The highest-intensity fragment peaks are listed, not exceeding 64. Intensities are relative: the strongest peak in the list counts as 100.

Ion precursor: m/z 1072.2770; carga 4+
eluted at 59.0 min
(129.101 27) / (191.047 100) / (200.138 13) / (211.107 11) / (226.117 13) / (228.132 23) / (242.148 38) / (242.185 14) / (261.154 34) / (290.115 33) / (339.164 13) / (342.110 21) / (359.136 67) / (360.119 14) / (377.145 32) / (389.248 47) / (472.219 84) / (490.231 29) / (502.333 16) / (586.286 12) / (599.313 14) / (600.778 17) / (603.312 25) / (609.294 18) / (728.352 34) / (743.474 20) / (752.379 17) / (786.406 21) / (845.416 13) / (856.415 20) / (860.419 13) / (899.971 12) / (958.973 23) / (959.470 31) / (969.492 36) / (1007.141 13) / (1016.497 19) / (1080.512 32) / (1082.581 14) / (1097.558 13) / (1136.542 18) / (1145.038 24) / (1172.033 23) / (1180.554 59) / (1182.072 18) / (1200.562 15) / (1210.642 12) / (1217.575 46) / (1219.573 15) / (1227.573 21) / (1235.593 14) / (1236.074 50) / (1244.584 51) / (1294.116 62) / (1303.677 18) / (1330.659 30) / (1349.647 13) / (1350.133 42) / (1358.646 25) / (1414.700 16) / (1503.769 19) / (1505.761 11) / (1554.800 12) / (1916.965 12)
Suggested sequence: (+43.01)-M(+15.99)VSLLQEKNDLQLQVQAEQDNLADAEERC(+57.02)DQLIKNK (99%)
Modified residues: carbamylation on the N-terminus, oxidation on M1 and carbamidomethylation on C29 | Error: -3.9 ppm | Intensity explained: 77% | Backbone bonds with an ion: 24 of 35 | Taxon: Homo sapiens | Residues the ladder does not order: Q6-E7, K8-D10, N21-L22, A23-D24, A25-E26, E27-D30, Q31-L32, N35-K36
Annotated peaks: b1 191.047; b4-H2O 472.219; b3-H2O 359.136; y22^2 1294.116; y20^2 1180.554; y21^2 1244.584; y21-NH3^2 1236.074; y3 389.248; b10 1217.575; int(LQ) 242.148; y2 261.154; b2 290.115; b3 377.145; y18^2 1080.512; y16^2+i 959.470; b11 1330.659; b4 490.231; y1-H2O 129.101; b5 603.312; y19^2 1145.038; y20-NH3^2 1172.033; int(QV) 228.132; y16^2 958.973; b13^2 786.406; y6 743.474; y12 1503.769; y17^2 1016.497; y10 1303.677; b10^2 609.294; b10-NH3^2 600.778; y12^2 752.379; y24^2 1414.700; y4 502.333; b10-NH3 1200.562; int(IK) 242.185; y21-H2O^2 1235.593; b2-CH4SO 226.117; b7 860.419; y23-NH3^2 1349.647; y14^2 845.416; int(QV-CO) 200.138; y16 1916.965; b15^2 899.971

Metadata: This sample is of Homo sapiens origin. Conditions of this sample: clinical group: histologically normal; time: fetal; material: heart; extract: basic reversed-phase peptide fractionation; method: basic reversed-phase fractionation, LTQ Orbitrap Elite; fraction: 05. The proteins underwent trypsin digestion. Precursor fragmentation: HCD.